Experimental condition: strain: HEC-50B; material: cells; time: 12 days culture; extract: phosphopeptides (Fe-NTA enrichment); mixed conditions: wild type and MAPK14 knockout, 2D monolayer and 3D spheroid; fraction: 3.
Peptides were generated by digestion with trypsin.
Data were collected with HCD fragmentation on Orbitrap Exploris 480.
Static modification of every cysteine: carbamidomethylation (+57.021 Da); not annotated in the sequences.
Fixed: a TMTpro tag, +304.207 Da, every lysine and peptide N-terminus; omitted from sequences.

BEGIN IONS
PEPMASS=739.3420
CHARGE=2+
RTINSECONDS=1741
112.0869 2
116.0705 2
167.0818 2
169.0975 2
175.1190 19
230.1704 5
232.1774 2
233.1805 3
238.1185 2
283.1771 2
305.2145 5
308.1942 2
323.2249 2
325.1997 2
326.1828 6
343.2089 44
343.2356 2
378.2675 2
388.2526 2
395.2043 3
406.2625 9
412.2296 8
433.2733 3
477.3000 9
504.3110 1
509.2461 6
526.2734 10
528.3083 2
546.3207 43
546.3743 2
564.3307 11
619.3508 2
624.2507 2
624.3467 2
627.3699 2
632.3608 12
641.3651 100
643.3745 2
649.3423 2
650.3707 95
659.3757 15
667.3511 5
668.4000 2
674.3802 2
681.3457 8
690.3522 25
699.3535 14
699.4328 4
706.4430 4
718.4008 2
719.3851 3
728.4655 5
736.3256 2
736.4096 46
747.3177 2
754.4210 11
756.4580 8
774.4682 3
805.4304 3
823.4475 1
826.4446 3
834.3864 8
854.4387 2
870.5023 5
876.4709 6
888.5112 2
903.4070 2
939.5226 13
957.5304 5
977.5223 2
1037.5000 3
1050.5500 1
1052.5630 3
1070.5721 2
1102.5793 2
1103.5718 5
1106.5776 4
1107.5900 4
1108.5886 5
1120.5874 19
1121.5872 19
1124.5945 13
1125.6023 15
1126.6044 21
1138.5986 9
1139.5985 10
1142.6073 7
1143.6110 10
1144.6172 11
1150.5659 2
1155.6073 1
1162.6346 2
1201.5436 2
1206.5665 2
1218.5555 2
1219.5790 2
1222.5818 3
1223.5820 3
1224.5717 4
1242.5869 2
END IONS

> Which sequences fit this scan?
TAS[Phospho]PINS[Phospho]PAR
Match confidence: very high, 99%

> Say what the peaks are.
112.0869: imm R-NH3, 175.1190: y_1, 305.2145: intact tag, 325.1997: y_3-H2O, 326.1828: y_3-NH3, 343.2089: y_3, 378.2675: a_1, 406.2625: b_1, 412.2296: y_4-H3PO4, 477.3000: b_2, 526.2734: y_5-H3PO4, 546.3207: b_3-H3PO4, 624.2507: y_5, 643.3745: b_4-H3PO4, 690.3522: prec-H3PO4²⁺, 736.4096: y_7-H3PO4, 756.4580: b_5-H3PO4, 826.4446: a_5, 834.3864: y_7, 854.4387: b_5, 870.5023: b_6-H3PO4, 903.4070: y_8-H3PO4, 1037.5000: b_7-H3PO4

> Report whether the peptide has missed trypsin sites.
Count: 0.

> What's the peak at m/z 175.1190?
m/z 175.1190 is assigned as y_1, that is, the last residue (R), charge 1+.

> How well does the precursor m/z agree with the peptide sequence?
theoretical_mz=739.3423; error=-0.4 ppm.

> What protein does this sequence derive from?
Fibronectin type III and SPRY domain-containing protein 1 (FSD1, Q9BTV5), residues 311 to 320.